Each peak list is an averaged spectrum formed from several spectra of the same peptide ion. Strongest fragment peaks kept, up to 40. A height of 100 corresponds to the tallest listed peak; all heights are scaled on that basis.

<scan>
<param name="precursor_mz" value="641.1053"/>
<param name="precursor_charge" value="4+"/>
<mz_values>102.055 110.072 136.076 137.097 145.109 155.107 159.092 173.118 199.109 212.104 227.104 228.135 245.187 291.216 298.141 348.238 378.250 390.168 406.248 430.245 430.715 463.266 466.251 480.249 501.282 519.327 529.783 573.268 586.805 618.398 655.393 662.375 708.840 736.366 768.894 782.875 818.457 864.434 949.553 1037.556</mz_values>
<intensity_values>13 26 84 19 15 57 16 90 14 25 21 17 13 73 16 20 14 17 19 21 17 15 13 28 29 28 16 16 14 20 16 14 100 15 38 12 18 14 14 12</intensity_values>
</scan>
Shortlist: {"(+144.10)-IINTSYLYETVPEYIVLDK(+144.10)": "90%"}
PTMs: an iTRAQ 4-plex tag on the N-terminus and an iTRAQ 4-plex tag on K19; Formula: C115[13C]6H189N23[15N]2O35; Monoisotopic mass: 2560.3920 Da; Intensity explained: 30%
Fragment assignments: [(102.06, "imm. E"), (136.08, "imm. Y"), (145.11, "whole tag"), (291.22, "y1"), (390.17, "int(PEY)"), (406.25, "y2"), (519.33, "y3"), (618.40, "y4"), (655.39, "b5-H2O"), (818.46, "b6-H2O"), (949.55, "b7")]

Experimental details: Organism: Plasmodium falciparum. MS2 fragmentation method: HCD.